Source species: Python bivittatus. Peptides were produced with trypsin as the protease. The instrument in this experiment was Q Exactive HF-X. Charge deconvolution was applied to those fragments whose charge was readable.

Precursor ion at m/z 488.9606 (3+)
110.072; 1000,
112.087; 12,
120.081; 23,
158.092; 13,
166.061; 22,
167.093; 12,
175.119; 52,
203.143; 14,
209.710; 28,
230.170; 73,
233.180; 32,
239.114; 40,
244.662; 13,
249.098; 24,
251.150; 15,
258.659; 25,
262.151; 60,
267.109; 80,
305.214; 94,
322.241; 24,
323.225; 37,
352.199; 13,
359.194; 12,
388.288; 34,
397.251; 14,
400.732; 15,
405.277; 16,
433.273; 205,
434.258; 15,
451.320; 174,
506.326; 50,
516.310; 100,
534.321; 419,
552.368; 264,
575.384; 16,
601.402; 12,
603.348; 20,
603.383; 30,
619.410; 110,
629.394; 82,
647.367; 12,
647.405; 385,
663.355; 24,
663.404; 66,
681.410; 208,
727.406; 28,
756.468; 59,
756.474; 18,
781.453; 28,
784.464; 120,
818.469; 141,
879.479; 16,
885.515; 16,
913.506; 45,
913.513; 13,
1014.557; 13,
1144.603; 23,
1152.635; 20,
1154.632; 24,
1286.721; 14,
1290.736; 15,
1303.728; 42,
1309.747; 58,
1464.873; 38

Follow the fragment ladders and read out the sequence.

Precursor (3+) at m/z 488.9606: neutral mass 1463.860 Da.

y ladder from the C-terminus, baseline water + proton = 19.018:
y1 451.320: +432.302 = K(+304.21)
y2 552.368: +101.048 = T
y3 681.410: +129.042 = E
y4 818.469: +137.059 = H
Subtract the last y ion from the whole peptide (MH+): 646.40 = a gap that may be R + W, after taking off the terminal +304.21 (this step gives no order)

Start at 1.007 (a proton) and follow the b series from the N-terminus:
b1 433.273: +432.266 = Q with the terminal +304.21
b2 534.321: +101.048 = T
b3 647.405: +113.084 = L/I
b4 784.464: +137.059 = H
b5 913.506: +129.042 = E
b6 1014.557: +101.051 = T
MH+ less water exceeds the last b ion by 432.30, corresponding to K(+304.21)

Record: peptide (+304.21)-QTLHETK(+304.21), matched; mass 1463.859 Da, calculated. Note that the steps do not separate L from I.

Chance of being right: 99%
Fragment assignments: 110.07: imm(H); 239.11: int HE-CO; 249.10: int HE-H2O; 251.15: int LH; 267.11: int HE; 305.21: whole tag; 352.20: int TLH; 400.73: y4-H2O++; 405.28: a1+; 433.27: b1+; 451.32: y1+; 506.33: a2+; 516.31: b2-H2O+; 534.32: b2+; 552.37: y2+; 619.41: a3+; 629.39: b3-H2O+; 647.41: b3+; 663.40: y3-H2O+; 681.41: y3+; 756.47: a4+; 784.46: b4+; 818.47: y4+; 885.52: a5+; 913.51: b5+; 1014.56: b6+; 1464.87: parent+